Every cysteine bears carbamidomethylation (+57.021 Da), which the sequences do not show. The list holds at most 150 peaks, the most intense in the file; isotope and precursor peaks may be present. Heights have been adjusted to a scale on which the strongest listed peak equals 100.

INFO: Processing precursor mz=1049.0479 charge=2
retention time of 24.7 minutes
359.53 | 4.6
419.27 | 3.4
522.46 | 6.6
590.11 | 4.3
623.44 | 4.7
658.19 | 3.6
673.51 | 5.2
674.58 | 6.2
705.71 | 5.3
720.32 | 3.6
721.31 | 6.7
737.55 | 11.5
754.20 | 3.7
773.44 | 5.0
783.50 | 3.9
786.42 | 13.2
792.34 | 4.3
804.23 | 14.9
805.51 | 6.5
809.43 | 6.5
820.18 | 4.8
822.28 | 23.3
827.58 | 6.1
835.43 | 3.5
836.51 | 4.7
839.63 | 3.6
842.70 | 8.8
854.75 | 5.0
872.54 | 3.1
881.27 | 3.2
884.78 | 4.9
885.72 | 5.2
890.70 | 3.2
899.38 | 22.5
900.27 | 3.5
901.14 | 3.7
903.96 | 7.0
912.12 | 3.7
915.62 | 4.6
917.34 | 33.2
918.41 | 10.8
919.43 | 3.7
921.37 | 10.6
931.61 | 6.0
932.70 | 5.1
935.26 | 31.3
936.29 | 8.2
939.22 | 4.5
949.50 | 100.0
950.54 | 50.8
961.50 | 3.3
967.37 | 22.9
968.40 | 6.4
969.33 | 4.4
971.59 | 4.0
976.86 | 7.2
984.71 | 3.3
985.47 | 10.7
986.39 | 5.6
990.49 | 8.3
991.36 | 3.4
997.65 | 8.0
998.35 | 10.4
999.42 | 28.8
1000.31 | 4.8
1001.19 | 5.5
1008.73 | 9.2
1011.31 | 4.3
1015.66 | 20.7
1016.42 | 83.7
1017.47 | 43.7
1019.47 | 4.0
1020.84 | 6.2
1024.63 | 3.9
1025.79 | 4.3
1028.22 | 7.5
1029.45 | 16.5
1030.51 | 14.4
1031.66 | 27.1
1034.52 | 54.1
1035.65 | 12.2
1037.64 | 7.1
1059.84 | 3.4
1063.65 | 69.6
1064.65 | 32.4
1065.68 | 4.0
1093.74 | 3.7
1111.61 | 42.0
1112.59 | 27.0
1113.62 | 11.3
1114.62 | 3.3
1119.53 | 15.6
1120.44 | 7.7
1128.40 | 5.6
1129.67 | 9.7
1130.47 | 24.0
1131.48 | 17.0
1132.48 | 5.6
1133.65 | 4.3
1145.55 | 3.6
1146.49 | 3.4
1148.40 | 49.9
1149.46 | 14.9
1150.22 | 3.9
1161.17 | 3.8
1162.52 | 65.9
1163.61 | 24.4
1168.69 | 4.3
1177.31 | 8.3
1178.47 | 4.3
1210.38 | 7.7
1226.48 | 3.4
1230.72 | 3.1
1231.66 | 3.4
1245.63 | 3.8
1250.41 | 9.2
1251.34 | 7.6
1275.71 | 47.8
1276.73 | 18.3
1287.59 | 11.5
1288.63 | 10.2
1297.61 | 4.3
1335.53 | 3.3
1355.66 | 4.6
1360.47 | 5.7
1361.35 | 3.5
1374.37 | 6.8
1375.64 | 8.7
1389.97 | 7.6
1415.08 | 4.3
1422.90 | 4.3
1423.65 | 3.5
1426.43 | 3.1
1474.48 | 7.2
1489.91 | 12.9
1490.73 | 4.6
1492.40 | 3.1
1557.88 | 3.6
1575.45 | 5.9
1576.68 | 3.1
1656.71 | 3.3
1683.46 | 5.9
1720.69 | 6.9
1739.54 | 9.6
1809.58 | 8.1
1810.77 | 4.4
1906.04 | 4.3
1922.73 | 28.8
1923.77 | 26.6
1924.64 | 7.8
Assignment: TTELYTLIVNPDNTYAIR, very high
Modified residues: none | Precursor error: +1.1 ppm | Matched intensity: 54% | Cleavages seen: 10 of 17 | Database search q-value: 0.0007 | Source protein: Calreticulin (LEL_01984, A0A168KY48) | Measured neutral mass: 2096.081 Da | Order not shown by the fragments: T2-Y5, T6-L7, T14-I17
Ion assignments:
ion	m/z
b(5)-H2O	590.11
y(5)	623.44
y(6)-NH3	720.32
y(6)	737.55
b(7)-H2O	804.23
b(7)	822.28
y(7)-NH3	835.43
b(8)-H2O	917.34
b(8)-H2O iso1	918.41
b(8)	935.26
b(8) iso1	936.29
y(8)	949.50
y(8) iso1	950.54
y(17)²⁺	998.35
b(9)-H2O	1016.42
b(9)-H2O iso1	1017.47
b(9)	1034.52
b(9) iso1	1035.65
y(9)	1063.65
y(9) iso1	1064.65
b(10)-H2O	1130.47
b(10)-H2O iso1	1131.48
y(10)-NH3	1145.55
b(10)	1148.40
b(10) iso1	1149.46
y(10)	1162.52
y(10) iso1	1163.61
b(11)	1245.63
y(11)	1275.71
y(11) iso1	1276.73
y(13)	1489.91
y(13) iso1	1490.73
b(15)-H2O	1720.69
b(17)	1922.73
b(17) iso1	1923.77

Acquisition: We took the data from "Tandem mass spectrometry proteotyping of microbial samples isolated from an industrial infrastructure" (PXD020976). Microbial isolates from water of two industrial radionuclide storage pools were cultured and identified by tandem mass spectrometry proteotyping (phylopeptidomics). Each isolate proteome was analysed to determine its taxonomy, with no experimental comparison between conditions. Digestion was done with trypsin. The spectra were recorded on LTQ Orbitrap. The fragment scans are low resolution (about ±0.5 m/z).